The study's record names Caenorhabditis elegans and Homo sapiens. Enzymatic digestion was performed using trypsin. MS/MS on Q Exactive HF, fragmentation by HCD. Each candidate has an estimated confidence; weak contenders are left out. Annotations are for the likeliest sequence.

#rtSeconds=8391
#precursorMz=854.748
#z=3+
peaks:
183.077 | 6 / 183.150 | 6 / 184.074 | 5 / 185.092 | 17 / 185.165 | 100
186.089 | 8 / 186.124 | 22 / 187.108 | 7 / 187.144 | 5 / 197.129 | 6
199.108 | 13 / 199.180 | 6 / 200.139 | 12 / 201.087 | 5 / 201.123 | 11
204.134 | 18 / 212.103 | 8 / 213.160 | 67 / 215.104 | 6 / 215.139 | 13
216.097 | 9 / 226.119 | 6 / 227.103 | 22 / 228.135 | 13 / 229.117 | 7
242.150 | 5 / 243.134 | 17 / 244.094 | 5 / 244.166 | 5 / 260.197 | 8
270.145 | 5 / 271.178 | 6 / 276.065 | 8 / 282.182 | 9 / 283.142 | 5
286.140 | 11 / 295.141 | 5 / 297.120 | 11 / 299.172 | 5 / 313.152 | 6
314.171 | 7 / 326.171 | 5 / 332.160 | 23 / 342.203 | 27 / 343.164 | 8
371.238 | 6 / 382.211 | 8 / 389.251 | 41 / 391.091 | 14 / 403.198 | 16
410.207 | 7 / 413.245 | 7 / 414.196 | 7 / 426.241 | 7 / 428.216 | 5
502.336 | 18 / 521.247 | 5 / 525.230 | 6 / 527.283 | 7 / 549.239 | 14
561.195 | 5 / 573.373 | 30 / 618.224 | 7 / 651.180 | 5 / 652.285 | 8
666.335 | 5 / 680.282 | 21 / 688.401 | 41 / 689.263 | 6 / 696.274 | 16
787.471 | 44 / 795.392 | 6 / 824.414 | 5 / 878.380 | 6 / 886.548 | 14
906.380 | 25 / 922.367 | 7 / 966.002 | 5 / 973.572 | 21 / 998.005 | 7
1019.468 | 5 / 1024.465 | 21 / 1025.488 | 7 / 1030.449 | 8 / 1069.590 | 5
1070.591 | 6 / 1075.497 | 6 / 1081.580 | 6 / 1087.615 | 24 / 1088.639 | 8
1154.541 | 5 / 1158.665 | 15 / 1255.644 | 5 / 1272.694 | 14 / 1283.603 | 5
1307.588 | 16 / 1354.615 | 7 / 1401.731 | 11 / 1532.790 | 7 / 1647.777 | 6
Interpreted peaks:
204.134 → y2 +GK
389.251 → y3 +K(cam)
502.336 → y4 +L
573.373 → y5 +A
688.401 → y6 +D
787.471 → y7 +V
886.548 → y8 +V
973.572 → y9 +S
1087.615 → y10 +N
1272.694 → y12 +NA
1401.731 → y13 +E
1532.790 → y14 +M
824.414 → y15^2 +D
1075.497 → y20^2
213.160 → b2 +VL
342.203 → b3 +E
413.245 → b4 +A
527.283 → b6 +GG
1030.449 → b10
186.124 → y2-H2O
187.108 → y2-NH3
371.238 → y3-H2O
1069.590 → y10-H2O
1070.591 → y10-NH3
185.165 → a2
183.077 → internal EA-H2O
186.089 → internal NA
201.087 → internal EA
201.123 → internal LD-CO
215.104 → internal VD
215.139 → internal LE-CO
216.097 → internal EN-CO
228.135 → internal GGL
229.117 → internal LD
243.134 → internal LE
244.094 → internal EN
276.065 → internal DC(cam)
286.140 → internal GLD
299.172 → internal AGGL
314.171 → internal LEA
343.164 → internal GGLD
391.091 → internal DC(cam)D
Potential peptides:
* VLEAGGLDC(cam)DMENANSVVDALK(cam)GK, medium, 70%
* VLEAGGLDC(cam)DMENANSVVDALKGK(cam), very low, 5%
The peaks do not settle the modification site.